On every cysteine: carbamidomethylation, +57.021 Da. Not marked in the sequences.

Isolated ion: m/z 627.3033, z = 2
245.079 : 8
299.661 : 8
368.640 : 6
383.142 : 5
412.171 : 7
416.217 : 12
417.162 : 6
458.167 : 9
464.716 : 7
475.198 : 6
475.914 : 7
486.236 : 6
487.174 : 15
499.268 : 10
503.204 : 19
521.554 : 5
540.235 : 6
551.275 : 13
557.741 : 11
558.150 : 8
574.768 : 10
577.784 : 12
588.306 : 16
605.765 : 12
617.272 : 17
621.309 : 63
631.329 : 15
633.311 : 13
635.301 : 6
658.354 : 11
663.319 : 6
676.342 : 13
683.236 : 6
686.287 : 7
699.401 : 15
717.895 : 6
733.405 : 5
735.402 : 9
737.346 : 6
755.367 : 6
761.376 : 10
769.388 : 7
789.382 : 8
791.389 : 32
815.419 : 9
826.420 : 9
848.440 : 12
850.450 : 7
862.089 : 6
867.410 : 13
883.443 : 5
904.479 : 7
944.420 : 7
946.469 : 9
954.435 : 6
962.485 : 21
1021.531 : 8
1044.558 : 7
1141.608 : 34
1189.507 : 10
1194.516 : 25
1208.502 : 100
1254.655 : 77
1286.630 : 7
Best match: SGFNNIANFNR - good, 90%
Formula: C54H80N18O17 | Monoisotopic mass: 1252.5949 Da | Intensity explained: 14% | Bonds covered: 3 of 10 | Order taken from the database: S1-F3, N5-I6, A7-R11
Peak identities: y5 at 621.309, y8 at 962.485, b6 at 633.311, y7-NH3^2 at 416.217, y7 at 848.440

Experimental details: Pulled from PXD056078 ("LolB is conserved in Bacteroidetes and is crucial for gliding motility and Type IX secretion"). The sample was obtained from Flavobacterium johnsoniae. Membranes pelleted by ultracentrifugation, inner membrane solubilized with N-lauroylsarcosine; FASP trypsin digestion; nanoElute2 60 min gradient, C18 25 cm column; timsTOF Pro PASEF; PEAKS label-free quantification. Cleavage enzyme: trypsin. Run on timsTOF Pro.